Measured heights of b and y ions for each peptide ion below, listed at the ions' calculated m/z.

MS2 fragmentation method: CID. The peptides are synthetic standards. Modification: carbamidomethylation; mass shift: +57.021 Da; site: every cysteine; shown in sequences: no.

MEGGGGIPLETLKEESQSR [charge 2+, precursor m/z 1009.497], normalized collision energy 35
```text
[477.242] 5.00 (y4)
[489.176] 2.00 (b6)
[539.280] 1.00 (y9²⁺)
[602.260] 5.00 (b7)
[603.802] 1.00 (y10²⁺)
[606.284] 6.00 (y5)
[699.313] 2.00 (b8)
[708.870] 14.00 (y12²⁺)
[735.327] 11.00 (y6)
[765.412] 2.00 (y13²⁺)
[793.923] 2.00 (y14²⁺)
[812.397] 2.00 (b9)
[822.434] 2.00 (y15²⁺)
[850.944] 2.00 (y16²⁺)
[863.422] 11.00 (y7)
[879.455] 20.00 (y17²⁺)
[941.440] 3.00 (b10)
[943.976] 5.00 (y18²⁺)
[976.506] 8.00 (y8)
[1077.553] 13.00 (y9)
[1155.571] 2.00 (b12)
[1206.596] 8.00 (y10)
[1319.680] 3.00 (y11)
[1412.709] 3.00 (b14)
[1416.733] 100.00 (y12)
[1541.752] 3.00 (b15)
```

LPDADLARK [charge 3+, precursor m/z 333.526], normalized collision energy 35
```text
[147.113] 2.00 (y1)
[211.144] 2.00 (b2)
[244.171] 26.00 (y4²⁺)
[374.251] 2.00 (y3)
[394.717] 13.00 (y7²⁺)
[426.732] 2.00 (b8²⁺)
[443.243] 100.00 (y8²⁺)
[512.235] 8.00 (b5)
```

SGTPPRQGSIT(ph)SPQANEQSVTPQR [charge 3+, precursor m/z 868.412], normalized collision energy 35
```text
[298.661] 1.00 (b6²⁺)
[400.230] 77.98 (y3)
[440.214] 1.00 (b5)
[501.278] 100.00 (y4)
[529.765] 2.00 (y9²⁺)
[581.766] 3.00 (b11²⁺)
[596.315] 3.00 (b6)
[600.346] 18.01 (y5)
[625.282] 7.00 (b12²⁺)
[677.839] 75.98 (y12²⁺)
[687.378] 40.99 (y6)
[721.355] 29.00 (y13²⁺)
[724.374] 15.00 (b7)
[737.838] 11.00 (b14²⁺)
[773.357] 13.00 (b15²⁺)
[781.395] 11.00 (b8)
[815.437] 35.01 (y7)
[830.378] 27.00 (b16²⁺)
[894.899] 12.00 (b17²⁺)
[940.431] 7.00 (y17²⁺)
[944.480] 20.00 (y8)
[958.929] 17.00 (b18²⁺)
[981.511] 2.00 (b10)
[1004.460] 16.00 (y18²⁺)
[1051.979] 25.00 (b20²⁺)
[1058.522] 28.00 (y9)
[1082.511] 1.00 (y19²⁺)
[1102.503] 36.01 (b21²⁺)
[1129.560] 20.00 (y10)
[1131.037] 14.00 (y20²⁺)
[1151.029] 2.00 (b22²⁺)
[1162.525] 9.00 (b11)
[1215.058] 6.00 (b23²⁺)
[1230.087] 2.00 (y22²⁺)
[1249.557] 18.99 (b12)
[1257.618] 2.00 (y11)
[1258.598] 3.00 (y23²⁺)
[1354.671] 22.00 (y12)
[1441.703] 4.00 (y13)
[1474.669] 3.00 (b14)
[1545.706] 2.00 (b15)
[1659.749] 1.00 (b16)
```

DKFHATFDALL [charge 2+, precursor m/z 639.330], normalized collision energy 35
```text
[245.186] 3.00 (y2)
[481.722] 3.00 (b8²⁺)
[517.241] 16.00 (b9²⁺)
[528.257] 4.00 (b4)
[573.783] 100.00 (b10²⁺)
[578.318] 1.00 (y5)
[581.816] 3.00 (y10²⁺)
[599.294] 6.00 (b5)
[679.366] 2.00 (y6)
[700.341] 3.00 (b6)
[750.403] 2.00 (y7)
[847.410] 3.00 (b7)
[887.462] 3.00 (y8)
[962.437] 5.00 (b8)
[1033.474] 10.00 (b9)
[1034.531] 9.00 (y9)
[1146.558] 3.00 (b10)
```

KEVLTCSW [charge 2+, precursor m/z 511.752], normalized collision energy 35
```text
[205.097] 29.00 (y1)
[258.145] 7.00 (b2)
[292.129] 34.01 (y2)
[357.213] 41.99 (b3)
[409.707] 3.00 (b7²⁺)
[452.160] 77.98 (y3)
[470.297] 100.00 (b4)
[553.208] 96.00 (y4)
[571.345] 77.00 (b5)
[666.292] 40.99 (y5)
[731.376] 38.99 (b6)
[765.360] 11.00 (y6)
[818.408] 72.02 (b7)
```